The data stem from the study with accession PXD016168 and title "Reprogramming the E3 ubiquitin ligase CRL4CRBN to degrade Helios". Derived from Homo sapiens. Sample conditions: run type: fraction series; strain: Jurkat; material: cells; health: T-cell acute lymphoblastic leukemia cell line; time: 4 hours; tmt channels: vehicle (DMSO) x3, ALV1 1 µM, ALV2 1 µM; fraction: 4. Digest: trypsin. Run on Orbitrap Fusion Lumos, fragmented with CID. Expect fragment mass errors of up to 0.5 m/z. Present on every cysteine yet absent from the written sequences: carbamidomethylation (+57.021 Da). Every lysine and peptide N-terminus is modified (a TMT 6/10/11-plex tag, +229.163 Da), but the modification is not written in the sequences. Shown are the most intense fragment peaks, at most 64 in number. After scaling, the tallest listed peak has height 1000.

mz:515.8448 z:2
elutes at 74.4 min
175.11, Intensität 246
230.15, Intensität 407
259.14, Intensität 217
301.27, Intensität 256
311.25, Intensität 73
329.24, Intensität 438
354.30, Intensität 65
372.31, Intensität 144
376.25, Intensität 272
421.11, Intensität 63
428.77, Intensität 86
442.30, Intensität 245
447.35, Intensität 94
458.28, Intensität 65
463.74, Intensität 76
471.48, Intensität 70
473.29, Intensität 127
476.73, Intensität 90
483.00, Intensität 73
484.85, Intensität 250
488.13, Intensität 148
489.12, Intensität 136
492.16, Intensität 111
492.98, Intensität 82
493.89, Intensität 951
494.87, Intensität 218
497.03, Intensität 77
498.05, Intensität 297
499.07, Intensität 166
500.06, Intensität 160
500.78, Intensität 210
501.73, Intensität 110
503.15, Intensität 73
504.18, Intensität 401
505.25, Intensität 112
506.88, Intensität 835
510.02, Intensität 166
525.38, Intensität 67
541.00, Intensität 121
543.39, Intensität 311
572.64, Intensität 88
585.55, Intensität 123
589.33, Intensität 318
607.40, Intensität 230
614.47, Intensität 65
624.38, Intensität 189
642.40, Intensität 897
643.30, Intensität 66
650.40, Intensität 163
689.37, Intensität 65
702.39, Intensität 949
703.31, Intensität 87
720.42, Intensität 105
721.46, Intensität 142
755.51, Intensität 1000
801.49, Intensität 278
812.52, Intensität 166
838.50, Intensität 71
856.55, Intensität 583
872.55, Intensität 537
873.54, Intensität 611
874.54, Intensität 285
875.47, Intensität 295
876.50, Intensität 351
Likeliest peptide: VITVLTR
Reliability: 99%
Mods: only the fixed ones; Calculated monoisotopic mass: 1029.6749 Da; Error: +0.1 ppm; Share of listed intensity explained: 43%; Cleavages seen: 6 of 6; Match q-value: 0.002; From protein: Maternal embryonic leucine zipper kinase (MELK, Q14680); Measured neutral mass: 1029.675 Da; Order not fixed by the main ion series: none
Annotated peaks:
175.11,y1+
259.14,y2-NH3+
301.27,a1+
329.24,b1+
442.30,b2+
506.88,precursor-H2O++
525.38,b3-H2O+
543.39,b3+
589.33,y5+
614.47,a4+
624.38,b4-H2O+
642.40,b4+
643.30,b4+ isotope
702.39,y6+
703.31,y6+ isotope
755.51,b5+
838.50,b6-H2O+
856.55,b6+